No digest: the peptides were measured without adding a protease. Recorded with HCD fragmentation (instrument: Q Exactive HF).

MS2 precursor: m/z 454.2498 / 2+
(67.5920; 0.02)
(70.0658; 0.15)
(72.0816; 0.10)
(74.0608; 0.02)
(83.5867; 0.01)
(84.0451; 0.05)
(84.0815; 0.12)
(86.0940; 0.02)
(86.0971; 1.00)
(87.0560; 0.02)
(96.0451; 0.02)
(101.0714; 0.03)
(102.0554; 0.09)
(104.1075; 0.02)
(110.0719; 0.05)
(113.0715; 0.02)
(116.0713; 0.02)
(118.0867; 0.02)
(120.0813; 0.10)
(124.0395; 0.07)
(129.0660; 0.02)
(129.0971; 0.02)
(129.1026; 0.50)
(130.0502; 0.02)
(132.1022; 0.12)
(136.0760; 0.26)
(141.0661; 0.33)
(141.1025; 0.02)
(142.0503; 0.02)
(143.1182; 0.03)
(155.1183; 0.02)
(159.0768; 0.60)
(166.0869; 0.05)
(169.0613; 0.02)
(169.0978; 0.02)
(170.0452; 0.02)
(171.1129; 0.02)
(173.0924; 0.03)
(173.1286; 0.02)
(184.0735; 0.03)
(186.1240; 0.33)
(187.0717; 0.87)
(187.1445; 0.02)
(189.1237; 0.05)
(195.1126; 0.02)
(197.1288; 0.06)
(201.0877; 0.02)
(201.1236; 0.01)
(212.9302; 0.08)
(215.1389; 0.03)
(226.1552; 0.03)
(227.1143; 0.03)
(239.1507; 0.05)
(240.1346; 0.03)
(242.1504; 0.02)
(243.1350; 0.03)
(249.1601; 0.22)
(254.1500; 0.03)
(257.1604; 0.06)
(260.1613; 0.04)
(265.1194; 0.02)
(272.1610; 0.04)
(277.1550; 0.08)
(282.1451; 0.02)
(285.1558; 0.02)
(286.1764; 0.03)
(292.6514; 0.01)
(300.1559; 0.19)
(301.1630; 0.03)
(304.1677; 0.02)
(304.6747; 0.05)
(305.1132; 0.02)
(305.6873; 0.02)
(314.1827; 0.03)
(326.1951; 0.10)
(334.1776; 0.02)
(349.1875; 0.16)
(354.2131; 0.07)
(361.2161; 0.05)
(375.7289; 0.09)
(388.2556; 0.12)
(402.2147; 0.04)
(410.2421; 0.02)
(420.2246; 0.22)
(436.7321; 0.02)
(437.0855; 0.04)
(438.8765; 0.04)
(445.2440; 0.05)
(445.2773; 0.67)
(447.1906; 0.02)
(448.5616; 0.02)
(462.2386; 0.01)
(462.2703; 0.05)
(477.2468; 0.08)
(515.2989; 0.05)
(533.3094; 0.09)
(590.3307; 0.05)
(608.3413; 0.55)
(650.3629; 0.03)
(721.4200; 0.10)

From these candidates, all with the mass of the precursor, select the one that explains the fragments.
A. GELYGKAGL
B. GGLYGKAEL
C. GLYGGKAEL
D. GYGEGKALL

A, sequence GELYGKAGL. Count the b and y ions that match: 11 for A, 1 for B, 3 for C and 1 for D.

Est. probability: 0.99
Fragment assignments: 84.0451 imm E-H2O, 84.0815 imm K-NH3, 86.0971 imm L/I, 101.0714 internal AG-CO, 102.0554 imm E, 129.0660 internal AG, 132.1022 y1, 136.0760 imm Y, 159.0768 a2, 169.0613 b2-H2O, 171.1129 y2-H2O, 186.1240 internal GK, 187.0717 b2, 189.1237 y2, 215.1389 internal EL-CO, 242.1504 y3-H2O, 243.1350 internal EL, 249.1601 internal LY-CO, 257.1604 internal GKA, 260.1613 y3, 272.1610 a3, 277.1550 internal LY, 282.1451 b3-H2O, 300.1559 b3, 304.6747 y6²⁺, 314.1827 internal GKAG, 334.1776 internal LYG, 349.1875 internal YGK, 361.2161 y7²⁺, 388.2556 y4, 420.2246 internal YGKA, 445.2440 parent-H2O²⁺, 445.2773 y5, 462.2703 internal LYGK, 608.3413 y6, 721.4200 y7